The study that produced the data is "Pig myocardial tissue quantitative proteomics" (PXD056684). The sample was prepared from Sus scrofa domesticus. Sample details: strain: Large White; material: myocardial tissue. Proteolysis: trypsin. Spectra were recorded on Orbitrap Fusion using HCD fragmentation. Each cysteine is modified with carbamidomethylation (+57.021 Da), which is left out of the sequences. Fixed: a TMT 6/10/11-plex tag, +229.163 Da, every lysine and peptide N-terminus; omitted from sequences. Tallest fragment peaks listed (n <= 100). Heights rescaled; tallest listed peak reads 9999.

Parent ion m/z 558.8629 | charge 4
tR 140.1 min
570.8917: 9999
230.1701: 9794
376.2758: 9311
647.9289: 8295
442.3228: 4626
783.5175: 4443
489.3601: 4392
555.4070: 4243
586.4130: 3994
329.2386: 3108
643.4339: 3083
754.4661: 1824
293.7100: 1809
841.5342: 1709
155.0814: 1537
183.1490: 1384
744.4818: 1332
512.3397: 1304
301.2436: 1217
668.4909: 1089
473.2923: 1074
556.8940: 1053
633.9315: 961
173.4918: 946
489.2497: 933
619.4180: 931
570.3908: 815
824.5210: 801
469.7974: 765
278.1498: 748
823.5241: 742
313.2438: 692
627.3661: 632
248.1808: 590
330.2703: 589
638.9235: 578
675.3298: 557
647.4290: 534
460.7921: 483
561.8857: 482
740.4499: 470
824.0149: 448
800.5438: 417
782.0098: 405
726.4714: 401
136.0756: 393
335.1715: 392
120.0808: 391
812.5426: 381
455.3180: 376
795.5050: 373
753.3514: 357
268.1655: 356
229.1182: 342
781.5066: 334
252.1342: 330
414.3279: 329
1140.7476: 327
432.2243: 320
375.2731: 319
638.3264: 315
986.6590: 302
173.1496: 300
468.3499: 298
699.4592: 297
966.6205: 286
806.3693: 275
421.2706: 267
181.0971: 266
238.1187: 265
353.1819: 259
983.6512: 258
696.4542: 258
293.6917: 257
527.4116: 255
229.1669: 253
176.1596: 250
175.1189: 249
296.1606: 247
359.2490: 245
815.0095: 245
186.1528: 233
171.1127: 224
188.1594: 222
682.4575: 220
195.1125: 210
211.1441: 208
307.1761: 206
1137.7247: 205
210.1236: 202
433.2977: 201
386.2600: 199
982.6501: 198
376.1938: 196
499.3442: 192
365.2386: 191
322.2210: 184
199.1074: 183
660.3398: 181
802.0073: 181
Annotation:
ion	m/z
y_1 +K	376.2758
y_2 +I	489.3601
y_3 +P	586.4130
y_3²⁺	293.7100
y_4 +G	643.4339
y_4²⁺	322.2210
y_5 +T	744.4818
y_6 +P	841.5342
y_6²⁺	421.2706
y_7²⁺ +P	469.7974
b_1 +V	329.2386
b_2 +I	442.3228
b_3 +I	555.4070
b_4 +L	668.4909
b_5 +D	783.5175
b_6²⁺ +K	570.8917
b_7²⁺ +P	619.4180
b_8²⁺ +G	647.9289
b_9²⁺ +P	696.4542
b_11²⁺ +PT	795.5050
b_12²⁺ +G	824.0149
y_1-NH3	359.2490
y_5-H2O	726.4714
y_6-H2O	823.5241
y_7-H2O²⁺	460.7921
b_6-H2O²⁺	561.8857
b_8-H2O²⁺	638.9235
b_12-H2O²⁺	815.0095
a_1	301.2436
a_2	414.3279
a_3	527.4116
internal PG	155.0814
internal PT-CO	171.1127
internal PT-H2O	181.0971
internal PI-CO	183.1490
internal PP	195.1125
internal PT	199.1074
internal PI	211.1441
internal LD	229.1182
internal PGP	252.1342
internal GPI	268.1655
internal PPT-H2O	278.1498
internal PPT	296.1606
internal GPPT	353.1819
internal KP	455.3180
internal DK	473.2923
internal KPG	512.3397
internal DKPG	627.3661
internal ILDK	699.4592
cleaved tag	230.1701
b_12²⁺ M+1	824.5210
First choice: VIILDKPGPPTGPIK (99%)
Modified residues: only the fixed ones
Monoisotopic mass: 2231.4226 Da
Precursor mass error: -0.0 ppm
Backbone bonds with an ion: 14 of 14
Order not fixed by the main ion series: none